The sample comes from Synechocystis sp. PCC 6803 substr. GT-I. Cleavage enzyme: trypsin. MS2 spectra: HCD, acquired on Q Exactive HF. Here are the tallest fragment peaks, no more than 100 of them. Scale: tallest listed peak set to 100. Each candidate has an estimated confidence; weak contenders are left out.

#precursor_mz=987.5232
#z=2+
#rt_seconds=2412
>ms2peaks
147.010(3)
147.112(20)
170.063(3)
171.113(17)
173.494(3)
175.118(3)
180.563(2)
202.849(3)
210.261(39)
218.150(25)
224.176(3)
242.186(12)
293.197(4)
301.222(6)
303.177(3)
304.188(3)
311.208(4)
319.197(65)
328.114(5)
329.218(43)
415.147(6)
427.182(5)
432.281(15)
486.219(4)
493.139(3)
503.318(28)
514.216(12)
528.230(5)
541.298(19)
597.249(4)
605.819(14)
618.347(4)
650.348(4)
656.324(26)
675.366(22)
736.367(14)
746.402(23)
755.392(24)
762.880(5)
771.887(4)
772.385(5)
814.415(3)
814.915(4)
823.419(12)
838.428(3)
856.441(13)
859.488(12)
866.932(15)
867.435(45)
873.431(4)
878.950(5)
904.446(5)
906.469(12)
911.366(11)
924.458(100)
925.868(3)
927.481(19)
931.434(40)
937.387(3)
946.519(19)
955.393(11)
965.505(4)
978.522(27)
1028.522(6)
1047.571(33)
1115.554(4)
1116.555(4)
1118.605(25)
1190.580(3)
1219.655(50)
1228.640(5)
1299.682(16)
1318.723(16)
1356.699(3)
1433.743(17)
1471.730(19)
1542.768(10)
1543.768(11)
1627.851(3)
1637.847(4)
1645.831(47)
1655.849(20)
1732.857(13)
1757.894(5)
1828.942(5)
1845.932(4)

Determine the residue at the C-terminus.
K (lysine).

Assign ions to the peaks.
ion	m/z
y_1+ +K	147.112
y_2+ +A	218.150
y_3+ +T	319.197
y_4+ +I	432.281
y_5+ +A	503.318
y_6+ +D	618.347
y_7+ +G	675.366
y_8+ +A	746.402
y_9+ +L	859.488
y_10+ +S	946.519
y_11+ +T	1047.571
y_12+ +A	1118.605
y_13+ +T	1219.655
y_14+ +V	1318.723
y_15+ +D	1433.743
y_17+ +PD	1645.831
y_17++	823.419
y_18+ +S	1732.857
y_18++	866.932
y_19+ +L	1845.932
b_2+ +KL	242.186
b_3+ +S	329.218
b_5+ +PD	541.298
b_6+ +D	656.324
b_7+ +V	755.392
b_8+ +T	856.441
b_9+ +A	927.481
b_10+ +T	1028.522
b_11+ +S	1115.554
b_12+ +L	1228.640
b_13+ +A	1299.682
b_13++	650.348
b_14+ +G	1356.699
b_15+ +D	1471.730
b_15++	736.367
b_16+ +A	1542.768
b_16++	771.887
b_17+ +I	1655.849
b_18++ +T	878.950
y_17-H2O++	814.415
b_2-H2O+	224.176
b_3-H2O+	311.208
b_8-H2O+	838.428
b_12-H2O++	605.819
b_16-H2O++	762.880
b_17-H2O+	1637.847
a_3+	301.222
a_17+	1627.851
precursor-H2O++	978.522
internal PDD	328.114
internal SPDD	415.147
internal PDDV	427.182
internal PDDVT	528.230
b_16++ isotope	772.385
y_17-H2O++ isotope	814.915
b_11+ isotope	1116.555
b_16+ isotope	1543.768

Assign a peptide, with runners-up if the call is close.
KLSPDDVTATSLAGDAITAK
Reliability: high

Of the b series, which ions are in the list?
b2, b3, b5, b6, b7, b8, b9, b10, b11, b12, b13, b14, b15, b16, b17 and b18.